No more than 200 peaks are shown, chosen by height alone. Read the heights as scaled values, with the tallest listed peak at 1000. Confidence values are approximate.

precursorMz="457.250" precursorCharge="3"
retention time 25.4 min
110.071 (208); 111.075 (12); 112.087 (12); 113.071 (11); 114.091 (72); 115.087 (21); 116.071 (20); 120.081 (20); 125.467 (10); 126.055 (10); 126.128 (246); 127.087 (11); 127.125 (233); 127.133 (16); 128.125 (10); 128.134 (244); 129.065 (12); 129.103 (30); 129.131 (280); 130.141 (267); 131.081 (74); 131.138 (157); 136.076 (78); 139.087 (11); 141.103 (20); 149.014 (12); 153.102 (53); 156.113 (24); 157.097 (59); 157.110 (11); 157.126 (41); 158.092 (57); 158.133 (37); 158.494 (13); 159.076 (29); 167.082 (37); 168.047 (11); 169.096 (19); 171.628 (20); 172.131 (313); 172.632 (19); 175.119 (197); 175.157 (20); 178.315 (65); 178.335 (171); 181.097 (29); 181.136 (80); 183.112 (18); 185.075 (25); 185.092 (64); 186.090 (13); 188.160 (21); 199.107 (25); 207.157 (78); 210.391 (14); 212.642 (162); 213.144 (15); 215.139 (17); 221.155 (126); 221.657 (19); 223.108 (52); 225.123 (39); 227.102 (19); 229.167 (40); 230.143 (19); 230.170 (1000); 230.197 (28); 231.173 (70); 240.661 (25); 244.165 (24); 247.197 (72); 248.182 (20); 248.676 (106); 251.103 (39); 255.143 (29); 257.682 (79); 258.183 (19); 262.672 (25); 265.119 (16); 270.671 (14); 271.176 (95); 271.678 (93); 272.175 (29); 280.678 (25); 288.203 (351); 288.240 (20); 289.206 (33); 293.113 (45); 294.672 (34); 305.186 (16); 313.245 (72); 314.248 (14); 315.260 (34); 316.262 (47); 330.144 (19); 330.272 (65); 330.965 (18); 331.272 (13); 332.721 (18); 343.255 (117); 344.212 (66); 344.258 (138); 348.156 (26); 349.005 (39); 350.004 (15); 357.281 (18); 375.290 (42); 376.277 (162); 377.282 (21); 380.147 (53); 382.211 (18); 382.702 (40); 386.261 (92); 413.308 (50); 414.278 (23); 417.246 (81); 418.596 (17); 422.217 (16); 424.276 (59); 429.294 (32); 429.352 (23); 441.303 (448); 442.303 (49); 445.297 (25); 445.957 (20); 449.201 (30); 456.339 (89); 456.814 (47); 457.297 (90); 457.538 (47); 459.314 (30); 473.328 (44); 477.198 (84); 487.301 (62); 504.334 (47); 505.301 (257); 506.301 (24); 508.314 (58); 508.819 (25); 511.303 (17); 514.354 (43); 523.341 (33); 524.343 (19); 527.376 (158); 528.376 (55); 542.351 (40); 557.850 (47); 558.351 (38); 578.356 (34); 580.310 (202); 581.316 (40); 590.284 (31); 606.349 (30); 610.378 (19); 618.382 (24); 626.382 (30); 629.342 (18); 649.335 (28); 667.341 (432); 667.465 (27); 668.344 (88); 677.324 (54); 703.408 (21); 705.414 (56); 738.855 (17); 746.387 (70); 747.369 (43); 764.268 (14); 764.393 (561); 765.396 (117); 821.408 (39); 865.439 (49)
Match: K(tmt)M(ox)TPSYEIR - 85% or (tmt)-KM(ox)TPSYEIR - 10%
Modifications: a TMT 6/10/11-plex tag on K1 and oxidation on M2 | Matched intensity: 54% | Bonds covered: 7 of 8 | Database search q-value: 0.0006 | Species: Homo sapiens
Annotation under the best match: 175.119 [y1] | 288.203 [y2] | 417.246 [y3] | 580.310 [y4] | 667.341 [y5] | 764.393 [y6] | 382.702 [y6^2+] | 865.439 [y7] | 505.301 [b2] | 606.349 [b3] | 703.408 [b4] | 157.110 [y1-18] | 158.092 [y1-17] | 271.176 [y2-17] | 649.335 [y5-18] | 746.387 [y6-18] | 747.369 [y6-17] | 441.303 [b2-64] | 542.351 [b3-64] | 294.672 [b3-18^2+] | 330.272 [a1] | 578.356 [a3] | 330.144 [int PSY-18] | 348.156 [int PSY] | 380.147 [int SYE] | 449.201 [int TPSY] | 477.198 [int PSYE] | 590.284 [int PSYEI] | 112.087 [immonium R-17] | 136.076 [immonium Y] | 230.170 [tag ion] | 126.128 [tag reporter] | 127.125 [tag reporter] | 127.133 [tag reporter] | 128.125 [tag reporter] | 128.134 [tag reporter] | 129.131 [tag reporter] | 130.141 [tag reporter] | 131.138 [tag reporter] | 231.173 [tag ion 13C] | 289.206 [y2 13C] | 331.272 [a1 13C] | 442.303 [b2-64 13C] | 506.301 [b2 13C] | 581.316 [y4 13C] | 668.344 [y5 13C] | 765.396 [y6 13C]

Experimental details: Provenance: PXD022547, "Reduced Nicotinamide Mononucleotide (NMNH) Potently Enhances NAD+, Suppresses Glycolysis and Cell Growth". Sample from Homo sapiens. Conditions of this sample: material: cultured cells. Digest: trypsin. Instrument: Orbitrap Fusion Lumos; fragmentation: HCD.